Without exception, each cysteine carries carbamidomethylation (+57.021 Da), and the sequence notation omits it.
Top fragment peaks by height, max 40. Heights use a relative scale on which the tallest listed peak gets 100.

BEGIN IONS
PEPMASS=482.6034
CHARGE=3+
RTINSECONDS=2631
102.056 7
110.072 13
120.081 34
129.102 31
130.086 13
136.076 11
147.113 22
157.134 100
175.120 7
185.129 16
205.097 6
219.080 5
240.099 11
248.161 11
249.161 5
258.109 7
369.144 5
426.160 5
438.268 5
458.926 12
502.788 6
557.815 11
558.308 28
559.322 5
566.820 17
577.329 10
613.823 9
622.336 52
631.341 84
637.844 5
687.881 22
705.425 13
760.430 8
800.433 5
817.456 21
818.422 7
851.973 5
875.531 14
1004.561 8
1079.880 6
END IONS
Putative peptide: ALEQEGIKSNKTK [0.99]
PTMs: none | Formula: C61H108N18O22 | Calculated mass: 1444.7886 Da | Error: -0.1 ppm | Intensity explained: 75% | Bonds covered: 9 of 12 | Neutral mass: 1444.788 Da
What each peak is: {"147.11": "y1", "248.16": "y2", "577.33": "y5", "705.43": "y6", "875.53": "y8", "438.27": "y8²⁺", "502.79": "y9²⁺", "566.82": "y10²⁺", "631.34": "y11²⁺", "687.88": "y12²⁺", "458.93": "y12³⁺", "185.13": "b2", "129.10": "y1-H2O", "130.09": "y1-NH3", "559.32": "y5-H2O", "557.82": "y10-H2O²⁺", "558.31": "y10-NH3²⁺", "622.34": "y11-H2O²⁺", "157.13": "a2", "240.10": "internal EQ-H2O", "258.11": "internal EQ", "102.06": "imm(E)"}

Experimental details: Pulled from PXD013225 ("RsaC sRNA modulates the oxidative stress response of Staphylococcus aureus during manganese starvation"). Sample: Staphylococcus aureus. For digestion, trypsin was used.